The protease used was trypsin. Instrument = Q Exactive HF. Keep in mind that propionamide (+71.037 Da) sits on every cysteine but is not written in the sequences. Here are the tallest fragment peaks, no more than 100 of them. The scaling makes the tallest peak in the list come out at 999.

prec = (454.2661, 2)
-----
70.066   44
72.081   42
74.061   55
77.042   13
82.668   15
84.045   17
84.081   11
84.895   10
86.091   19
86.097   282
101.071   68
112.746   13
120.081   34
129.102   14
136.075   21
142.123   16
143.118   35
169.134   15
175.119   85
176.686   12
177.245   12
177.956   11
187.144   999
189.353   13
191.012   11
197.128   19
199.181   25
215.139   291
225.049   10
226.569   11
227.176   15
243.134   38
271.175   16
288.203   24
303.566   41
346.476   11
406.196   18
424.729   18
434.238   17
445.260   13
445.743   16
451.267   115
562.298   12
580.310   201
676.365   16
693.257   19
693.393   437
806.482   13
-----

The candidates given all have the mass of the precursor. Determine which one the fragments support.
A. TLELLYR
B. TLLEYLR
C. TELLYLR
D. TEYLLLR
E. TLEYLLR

Choice B, TLLEYLR. Tally of matched b and y ions: 5 for A, 7 for B, 4 for C, 3 for D and 5 for E.

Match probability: 99%
Assigned peaks: {"a1": 74.061, "immonium E-H2O": 84.045, "immonium L/I": 86.097, "immonium Y": 136.075, "y1": 175.119, "a2": 187.144, "b2-H2O": 197.128, "internal LL-CO": 199.181, "b2": 215.139, "internal LL": 227.176, "internal LE": 243.134, "y2-NH3": 271.175, "y2": 288.203, "internal LEY": 406.196, "y3-NH3": 434.238, "parent-H2O^2": 445.260, "y3": 451.267, "y4-H2O": 562.298, "y4": 580.310, "y5-NH3": 676.365, "y5": 693.393, "y6": 806.482}